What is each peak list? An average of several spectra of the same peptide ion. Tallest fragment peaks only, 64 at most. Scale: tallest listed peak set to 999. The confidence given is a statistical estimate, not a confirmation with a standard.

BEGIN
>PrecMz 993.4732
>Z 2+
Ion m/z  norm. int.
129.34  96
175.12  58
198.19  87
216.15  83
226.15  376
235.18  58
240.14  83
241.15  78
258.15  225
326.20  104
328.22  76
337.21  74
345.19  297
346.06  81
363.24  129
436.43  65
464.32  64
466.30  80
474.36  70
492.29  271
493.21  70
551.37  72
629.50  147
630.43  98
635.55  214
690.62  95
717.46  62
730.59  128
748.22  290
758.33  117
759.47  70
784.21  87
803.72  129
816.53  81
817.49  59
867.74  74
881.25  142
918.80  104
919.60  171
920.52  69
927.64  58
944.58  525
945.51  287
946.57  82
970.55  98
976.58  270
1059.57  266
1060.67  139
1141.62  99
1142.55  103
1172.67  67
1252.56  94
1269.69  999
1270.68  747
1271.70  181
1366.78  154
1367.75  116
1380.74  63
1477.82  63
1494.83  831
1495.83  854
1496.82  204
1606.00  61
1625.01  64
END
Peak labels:
- y9, 1269.69
- y11 13C, 1495.83
- y11, 1494.83
- y9 13C, 1270.68
- y6, 944.58
- b3-18, 345.19
- y11(2+), 748.22
- y6 13C, 945.51
- b4, 492.29
- y7, 1059.57
- y9(2+), 635.55
- y4, 629.50
- y7 13C, 1060.67
- b3, 363.24
- y5, 758.33
- y10-18(2+), 690.62
- y3, 466.30
- y13-18(2+), 867.74
- b4 13C, 493.21
- y5 13C, 759.47
- b4-18, 474.36
- y8, 1172.67
- a4, 464.32
- y10-17, 1380.74
- y11-17, 1477.82
- b6, 717.46
- b2, 235.18
Peptide candidates:
#1 FSQEPQPIDWEYYRK [confident, 99%]
Modifications: none
Elemental formula: C93H128N22O27
Theoretical neutral mass: 1984.9319 Da
Bonds covered: 10 of 14

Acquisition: The sample was obtained from Zea mays. Fragmented using HCD. Low-resolution MS/MS; allow 0.5 m/z on fragment masses.